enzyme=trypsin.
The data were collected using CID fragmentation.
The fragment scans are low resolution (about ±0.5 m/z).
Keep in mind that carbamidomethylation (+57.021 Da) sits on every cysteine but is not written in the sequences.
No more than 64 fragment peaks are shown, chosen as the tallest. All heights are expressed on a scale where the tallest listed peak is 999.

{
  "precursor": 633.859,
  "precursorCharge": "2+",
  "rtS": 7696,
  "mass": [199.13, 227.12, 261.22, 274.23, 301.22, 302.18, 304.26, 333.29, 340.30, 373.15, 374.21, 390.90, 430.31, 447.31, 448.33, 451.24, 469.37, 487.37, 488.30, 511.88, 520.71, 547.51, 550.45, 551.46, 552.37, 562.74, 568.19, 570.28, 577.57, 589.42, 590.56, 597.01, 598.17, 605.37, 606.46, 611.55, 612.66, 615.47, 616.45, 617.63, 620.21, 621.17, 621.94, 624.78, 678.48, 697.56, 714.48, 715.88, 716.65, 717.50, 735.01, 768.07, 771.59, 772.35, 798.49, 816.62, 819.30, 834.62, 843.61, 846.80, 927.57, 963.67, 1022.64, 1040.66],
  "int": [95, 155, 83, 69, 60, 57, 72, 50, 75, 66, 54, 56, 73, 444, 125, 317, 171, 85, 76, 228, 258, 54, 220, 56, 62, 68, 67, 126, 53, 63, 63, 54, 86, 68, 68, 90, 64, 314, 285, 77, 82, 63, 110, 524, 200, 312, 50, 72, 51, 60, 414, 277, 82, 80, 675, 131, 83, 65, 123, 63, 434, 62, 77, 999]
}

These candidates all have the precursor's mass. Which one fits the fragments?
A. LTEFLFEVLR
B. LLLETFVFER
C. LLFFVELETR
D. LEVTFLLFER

B.

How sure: 99%
Fragment matches: y(2) 304.26, y(3) 451.24, y(4) 550.45, y(5) 697.56, y(6) 798.49, y(7) 927.57, y(8) 1040.66, y(8)^2 520.71, y(9)^2 577.57, b(2) 227.12, b(3) 340.30, b(4) 469.37, b(5) 570.28, b(6) 717.50, b(7) 816.62, b(8) 963.67, y(8)-H2O 1022.64, y(8)-H2O^2 511.88, b(5)-H2O 552.37, a(2) 199.13, prec-H2O^2 624.78, y(4) isotope 551.46